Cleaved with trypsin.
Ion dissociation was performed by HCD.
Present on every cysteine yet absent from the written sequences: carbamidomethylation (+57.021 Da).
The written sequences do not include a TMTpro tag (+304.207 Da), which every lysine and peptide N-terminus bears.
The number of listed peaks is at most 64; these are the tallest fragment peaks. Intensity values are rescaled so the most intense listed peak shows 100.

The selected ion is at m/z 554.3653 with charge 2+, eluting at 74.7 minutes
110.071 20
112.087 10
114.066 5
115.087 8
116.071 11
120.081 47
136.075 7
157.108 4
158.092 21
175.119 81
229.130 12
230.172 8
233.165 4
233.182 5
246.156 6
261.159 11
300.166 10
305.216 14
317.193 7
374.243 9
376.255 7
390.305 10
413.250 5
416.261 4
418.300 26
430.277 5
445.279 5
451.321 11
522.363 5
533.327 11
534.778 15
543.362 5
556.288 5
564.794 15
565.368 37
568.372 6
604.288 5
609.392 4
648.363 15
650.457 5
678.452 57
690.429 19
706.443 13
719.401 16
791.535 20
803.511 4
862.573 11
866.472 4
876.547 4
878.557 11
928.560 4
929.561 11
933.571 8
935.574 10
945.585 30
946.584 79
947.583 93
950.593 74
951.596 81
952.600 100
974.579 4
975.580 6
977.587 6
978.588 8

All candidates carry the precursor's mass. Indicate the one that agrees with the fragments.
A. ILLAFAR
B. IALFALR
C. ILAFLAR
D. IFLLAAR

D
Matching b and y ions: 5 for A, 3 for B, 5 for C and 11 for D.

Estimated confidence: very strong, 99%
What each peak is: {"y1": 175.119, "b3": 678.452, "immonium F": 120.081, "b2": 565.368, "b1": 418.300, "y1-NH3": 158.092, "b4": 791.535, "y6": 690.429, "whole tag": 305.216, "y2-NH3": 229.130, "b5": 862.573, "a1": 390.305, "immonium R-NH3": 112.087, "y3-NH3": 300.166, "int(FLL)": 374.243, "y3": 317.193, "y2": 246.156, "y5": 543.362, "y4": 430.277, "y4-NH3": 413.250, "int(FLLA)": 445.279, "a3": 650.457, "y1-H2O": 157.108}